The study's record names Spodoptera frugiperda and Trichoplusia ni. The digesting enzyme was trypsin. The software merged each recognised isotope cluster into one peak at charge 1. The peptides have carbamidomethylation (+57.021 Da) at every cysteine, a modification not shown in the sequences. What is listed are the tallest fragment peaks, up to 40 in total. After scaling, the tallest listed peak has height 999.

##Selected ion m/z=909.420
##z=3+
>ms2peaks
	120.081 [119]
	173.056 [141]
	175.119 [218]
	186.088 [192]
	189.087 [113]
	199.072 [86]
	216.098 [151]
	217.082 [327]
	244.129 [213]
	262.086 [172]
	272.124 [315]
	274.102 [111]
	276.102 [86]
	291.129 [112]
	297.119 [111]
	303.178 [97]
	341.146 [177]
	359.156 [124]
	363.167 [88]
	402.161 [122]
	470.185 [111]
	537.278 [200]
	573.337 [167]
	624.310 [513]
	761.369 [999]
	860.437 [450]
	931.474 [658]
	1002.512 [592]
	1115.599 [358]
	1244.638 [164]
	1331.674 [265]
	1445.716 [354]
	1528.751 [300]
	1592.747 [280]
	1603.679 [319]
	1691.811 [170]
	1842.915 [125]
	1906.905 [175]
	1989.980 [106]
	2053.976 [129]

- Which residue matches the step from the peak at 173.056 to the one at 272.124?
  A gap of 99.068 fits valine (V), residue mass 99.068.

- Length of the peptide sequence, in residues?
  Residue count: 25.

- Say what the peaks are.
  175.119 → y1 +R
303.178 → y2 +Q
537.278 → y4 +AY
624.310 → y5 +S
761.369 → y6 +H
860.437 → y7 +V
931.474 → y8 +A
1002.512 → y9 +A
1115.599 → y10 +L
1244.638 → y11 +E
1331.674 → y12 +S
1445.716 → y13 +N
1592.747 → y14 +M[Oxidation]
1691.811 → y15 +V
1906.905 → y17 +SQ
2053.976 → y18 +F
173.056 → b2 +DG
272.124 → b3 +V
359.156 → b4 +S
1528.751 → y14-CH4SO
1842.915 → y17-CH4SO
1989.980 → y18-CH4SO
341.146 → b4-H2O
470.185 → b5-H2O
244.129 → a3
186.088 → int. GQ
189.087 → int. SE-CO
199.072 → int. SE-H2O
216.098 → int. SQ
217.082 → int. SE
262.086 → int. M[Oxidation]N
274.102 → int. SEG
363.167 → int. QFS
402.161 → int. SEGQ
120.081 → imm(F)

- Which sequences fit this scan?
  DGVSEGQFSQVM[Oxidation]NSELAAVHSAYQR
Estimated probability: 0.99
Alternatives: none found

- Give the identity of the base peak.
  It is y6 at m/z 761.369: the last 6 residues (HSAYQR), charge 1+.

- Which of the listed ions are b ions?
  b2, b3 and b4.

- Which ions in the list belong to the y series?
  y1, y2, y4, y5, y6, y7, y8, y9, y10, y11, y12, y13, y14, y15, y17 and y18.